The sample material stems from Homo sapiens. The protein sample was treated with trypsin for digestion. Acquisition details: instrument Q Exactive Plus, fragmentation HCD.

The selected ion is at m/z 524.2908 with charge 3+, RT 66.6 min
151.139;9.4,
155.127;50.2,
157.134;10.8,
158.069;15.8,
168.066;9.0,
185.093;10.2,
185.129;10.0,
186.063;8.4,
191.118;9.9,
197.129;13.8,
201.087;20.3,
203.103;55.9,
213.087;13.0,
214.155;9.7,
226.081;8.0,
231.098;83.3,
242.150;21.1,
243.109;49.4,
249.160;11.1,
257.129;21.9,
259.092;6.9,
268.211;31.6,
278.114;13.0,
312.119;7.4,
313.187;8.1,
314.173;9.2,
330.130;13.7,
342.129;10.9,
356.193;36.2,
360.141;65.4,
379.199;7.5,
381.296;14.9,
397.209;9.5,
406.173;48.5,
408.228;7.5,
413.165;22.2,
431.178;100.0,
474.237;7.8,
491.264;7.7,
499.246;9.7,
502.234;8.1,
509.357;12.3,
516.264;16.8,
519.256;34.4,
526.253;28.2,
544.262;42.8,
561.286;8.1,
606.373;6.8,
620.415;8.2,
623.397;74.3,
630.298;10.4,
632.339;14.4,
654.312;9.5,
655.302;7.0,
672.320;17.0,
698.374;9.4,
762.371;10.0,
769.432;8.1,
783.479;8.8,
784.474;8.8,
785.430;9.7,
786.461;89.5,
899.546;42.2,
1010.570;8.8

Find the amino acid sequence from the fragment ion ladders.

Precursor neutral mass is 1569.851 Da (m/z 524.2908, charge state 3+).

y-ion series, C-terminus onward, starting at 19.018 (water plus a proton):
y1 155.127: +136.109 = K(+8.01)
y2 268.211: +113.084 = L/I
y3 381.296: +113.085 = L/I
y4 509.357: +128.061 = Q
y5 623.397: +114.040 = N
y6 786.461: +163.064 = Y
y7 899.546: +113.085 = L/I
From the last y ion to the intact peptide (MH+): 671.31 = residues not identified by this step

Reading from the N-terminal end, the b series starts at a proton (1.007):
b2 231.098: +230.091 = maybe E + T, or M + V; order not shown
b3 360.141: +129.043 = E
b4 431.178: +71.037 = A
b5 544.262: +113.084 = L/I
b6 672.320: +128.058 = Q

What the steps support is [230.091]EALQLYNQLLK(+8.01); they leave the rest open. L is written for L/I.

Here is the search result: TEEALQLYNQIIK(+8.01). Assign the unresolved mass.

230.091 = TE (calculated 230.090)
Calculated mass 1569.849 Da; observed 1569.851 Da.

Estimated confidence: almost certain
Fragment matches: [(155.127, "y1"), (268.211, "y2"), (381.296, "y3"), (509.357, "y4"), (623.397, "y5"), (786.461, "y6"), (899.546, "y7"), (231.098, "b2"), (360.141, "b3"), (431.178, "b4"), (544.262, "b5"), (672.320, "b6"), (769.432, "y6-NH3"), (1010.570, "y8-NH3"), (213.087, "b2-H2O"), (342.129, "b3-H2O"), (413.165, "b4-H2O"), (526.253, "b5-H2O"), (654.312, "b6-H2O"), (203.103, "a2"), (516.264, "a5"), (157.134, "int(AL-CO)"), (185.129, "int(AL)"), (201.087, "int(EA)"), (214.155, "int(LQ-CO)"), (242.150, "int(LQ)"), (243.109, "int(NQ)"), (259.092, "int(EE)"), (278.114, "int(YN)"), (312.119, "int(EEA-H2O)"), (313.187, "int(ALQ)"), (314.173, "int(EAL)"), (330.130, "int(EEA)"), (356.193, "int(NQI)"), (406.173, "int(YNQ)"), (519.256, "int(QLYN)")]